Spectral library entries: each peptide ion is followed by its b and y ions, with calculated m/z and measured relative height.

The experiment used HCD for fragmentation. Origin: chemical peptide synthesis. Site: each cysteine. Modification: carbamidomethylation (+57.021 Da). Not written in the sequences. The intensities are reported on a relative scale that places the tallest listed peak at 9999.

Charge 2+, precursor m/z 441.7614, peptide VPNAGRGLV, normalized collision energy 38
118.086/600[y1] 197.128/300[b2]
311.171/1000[b3] 326.680/200[b7 2+]
392.227/1100[y8 2+] 444.293/100[y4]
501.314/1500[y5] 572.352/4299[y6]
652.353/500[b7] 686.394/9999[y7]
783.447/1899[y8]

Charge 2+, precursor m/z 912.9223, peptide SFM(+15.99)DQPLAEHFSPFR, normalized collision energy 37
175.119/1400[y1] 235.108/1500[b2]
382.143/1000[b3] 419.240/1999[y3]
495.743/700[y8 2+] 497.170/800[b4]
506.272/1899[y4] 600.812/600[y10 2+]
653.341/1999[y5] 790.399/4399[y6]
919.442/1700[y7] 990.479/2800[y8]
1103.563/1800[y9] 1200.616/9999[y10]
1328.675/900[y11] 1443.702/1100[y12]

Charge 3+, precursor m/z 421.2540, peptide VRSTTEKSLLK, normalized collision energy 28
147.113/9999[y1] 260.197/3845[y2]
294.708/2307[y5 2+] 373.281/1538[y3]
401.725/1538[b7 2+] 444.257/3845[b4]
445.241/5385[b8 2+] 460.313/9999[y4]
501.783/6923[b9 2+] 545.304/5385[b5]
558.325/3076[b10 2+] 588.408/3845[y5]
674.347/8461[b6] 717.451/1538[y6]
802.442/2307[b7]

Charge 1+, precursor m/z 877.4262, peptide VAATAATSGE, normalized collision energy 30
148.060/879[y1] 171.113/2417[b2]
205.082/2746[y2] 242.150/3955[b3]
292.114/4834[y3] 343.198/7250[b4]
393.162/4065[y4] 414.235/9999[b5]
464.199/3296[y5] 485.272/6152[b6]
535.236/1867[y6] 586.320/2636[b7]
636.284/1208[y7]

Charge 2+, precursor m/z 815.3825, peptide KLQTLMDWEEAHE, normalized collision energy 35
148.060/200[y1] 242.186/1400[b2]
285.119/9999[y2] 356.156/3300[y3]
370.245/1500[b3] 471.293/500[b4]
485.199/1899[y4] 584.377/900[b5]
614.242/1200[y5] 715.417/500[b6]
741.856/300[b12 2+] 800.321/1999[y6]
830.444/1000[b7] 915.348/1400[y7]
1016.523/400[b8] 1046.388/1600[y8]
1145.566/400[b9] 1159.472/800[y9]
1260.520/1000[y10] 1274.609/300[b10]
1345.646/400[b11] 1388.579/200[y11]

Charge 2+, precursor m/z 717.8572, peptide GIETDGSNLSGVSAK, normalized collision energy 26
147.113/1100[y1] 171.113/9999[b2]
218.150/1400[y2] 300.155/4299[b3]
305.182/7997[y3] 401.203/2099[b4]
404.250/700[y4] 461.272/3200[y5]
516.230/1300[b5] 517.759/300[y11 2+]
548.304/6498[y6] 568.283/1500[y12 2+]
573.251/400[b6] 632.804/2600[y13 2+]
660.284/500[b7] 661.388/2600[y7]
689.346/200[y14 2+] 774.326/200[b8]
775.431/3601[y8] 862.463/2700[y9]
887.411/600[b9] 919.484/8900[y10]
974.443/200[b10] 1031.464/100[b11]
1034.511/7597[y11] 1130.532/800[b12]
1135.559/9901[y12] 1264.602/3601[y13]

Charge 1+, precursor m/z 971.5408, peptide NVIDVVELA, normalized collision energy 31
203.139/300[y2] 214.119/8197[b2]
327.203/3401[b3] 332.182/200[y3]
442.230/9999[b4] 541.298/6298[b5]
640.366/1800[b6] 769.409/1999[b7]
882.493/200[b8]

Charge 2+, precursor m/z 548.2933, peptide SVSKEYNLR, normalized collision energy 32
175.119/700[y1] 187.108/2700[b2]
274.140/400[b3] 288.203/200[y2]
402.246/600[y3] 411.727/1800[y6 2+]
455.243/5800[y7 2+] 504.777/700[y8 2+]
531.277/500[b5] 565.309/3601[y4]
694.352/7997[y5] 822.447/2099[y6]
909.479/9999[y7]

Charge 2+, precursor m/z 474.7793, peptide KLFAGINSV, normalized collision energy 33
118.086/7181[y1] 205.118/9742[y2]
242.186/1282[b2] 319.161/1539[y3]
389.255/1667[b3] 416.240/641[b8 2+]
460.292/1924[b4] 517.313/7307[b5]
630.397/9999[b6] 744.440/5770[b7]
831.472/2564[b8]

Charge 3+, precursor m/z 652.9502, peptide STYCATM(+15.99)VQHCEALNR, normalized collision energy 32
175.119/1100[y1] 189.087/3601[b2]
289.162/1000[y2] 352.150/400[b3]
402.246/900[y3] 450.211/1500[y7 2+]
473.283/1800[y4] 512.181/200[b4]
514.241/500[y8 2+] 563.775/1600[y9 2+]
602.326/1500[y5] 637.292/2400[y10 2+]
687.816/6098[y11 2+] 723.335/9999[y12 2+]
762.356/5000[y6] 803.350/9301[y13 2+]
884.882/3501[y14 2+] 899.415/5698[y7]
1027.474/3401[y8] 1126.542/1800[y9]
1273.578/300[y10] 1374.625/300[y11]
1445.662/200[y12]

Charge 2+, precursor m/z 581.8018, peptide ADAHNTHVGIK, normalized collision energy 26
147.113/1200[y1] 260.197/300[y2]
317.218/1899[y3] 395.167/1000[b4]
416.287/1200[y4] 452.207/1200[b9 2+]
453.251/3798[y8 2+] 488.770/9999[y9 2+]
508.749/1800[b10 2+] 509.210/800[b5]
546.283/800[y10 2+] 553.346/400[y5]
610.258/500[b6] 654.393/900[y6]
747.317/900[b7] 768.436/2500[y7]
846.385/1000[b8] 903.407/500[b9]
905.495/300[y8] 1016.491/1400[b10]

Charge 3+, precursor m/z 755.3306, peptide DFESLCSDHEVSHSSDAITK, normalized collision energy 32
147.113/2900[y1] 248.160/4299[y2]
263.103/9999[b2] 361.245/700[y3]
392.145/2199[b3] 429.719/900[y8 2+]
432.282/2199[y4] 479.177/1100[b4]
634.341/1300[y6] 655.820/1700[y12 2+]
721.373/2199[y7] 836.865/7299[y15 2+]
858.432/1300[y8] 893.407/3401[y16 2+]
936.923/7299[y17 2+] 945.464/2900[y9]
952.374/1400[b17 2+] 1001.445/3701[y18 2+]
1044.532/2199[y10]